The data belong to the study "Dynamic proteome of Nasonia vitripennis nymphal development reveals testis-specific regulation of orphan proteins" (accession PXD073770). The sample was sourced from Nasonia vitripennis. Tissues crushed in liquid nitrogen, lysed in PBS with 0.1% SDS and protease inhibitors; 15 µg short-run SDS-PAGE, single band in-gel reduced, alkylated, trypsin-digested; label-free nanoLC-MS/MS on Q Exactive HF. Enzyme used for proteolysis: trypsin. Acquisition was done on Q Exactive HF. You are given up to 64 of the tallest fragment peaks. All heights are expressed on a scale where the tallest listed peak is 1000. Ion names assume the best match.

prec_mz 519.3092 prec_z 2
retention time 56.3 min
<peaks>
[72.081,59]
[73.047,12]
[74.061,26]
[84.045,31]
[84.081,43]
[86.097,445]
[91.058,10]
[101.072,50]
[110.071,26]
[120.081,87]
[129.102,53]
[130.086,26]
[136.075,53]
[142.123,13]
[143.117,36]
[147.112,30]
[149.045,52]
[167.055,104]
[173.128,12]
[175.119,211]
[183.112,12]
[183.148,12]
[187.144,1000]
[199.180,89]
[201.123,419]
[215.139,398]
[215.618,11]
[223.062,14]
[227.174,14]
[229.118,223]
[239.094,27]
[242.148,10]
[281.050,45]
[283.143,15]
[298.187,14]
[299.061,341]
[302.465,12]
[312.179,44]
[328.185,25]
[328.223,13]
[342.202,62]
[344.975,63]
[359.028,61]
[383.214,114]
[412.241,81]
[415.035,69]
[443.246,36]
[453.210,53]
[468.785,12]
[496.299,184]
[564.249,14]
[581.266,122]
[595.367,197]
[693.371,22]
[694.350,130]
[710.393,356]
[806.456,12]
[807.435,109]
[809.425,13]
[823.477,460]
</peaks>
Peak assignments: y1 +R (175.12), y2 +H (312.18), y3 +A (383.21), y4 +L (496.30), y5 +V (595.37), y5^2 (298.19), y6 +D (710.39), y7 +I (823.48), y7^2 (412.24), y8^2 +I (468.79), b2 +TI (215.14), b3 +I (328.22), b4 +D (443.25), y6-17 (693.37), y7-17 (806.46), a1 (74.06), a2 (187.14), II-28 internal (199.18), II internal (227.17), IDV internal (328.19), V immonium (72.08), L/I immonium (86.10), H immonium (110.07)
Leading candidate: TIIDVLAHR
Probability: 99%
Elemental formula: C46H80N14O13; Mass error: +0.9 ppm; Explained intensity: 61%; Bonds covered: 8 of 8; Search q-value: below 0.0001; From protein: Annexin (100113566, A0A7M7ITC4); Location: 44-52; Taxon: Nasonia vitripennis; Order not shown by the fragments: none
Likely co-fragmented peptide: DILIQYDR, 2+, precursor 518.28. Ions: b2 (229.12), b3 (342.20), y3 (453.21), y4 (581.27), y5 (694.35), y6 (807.44)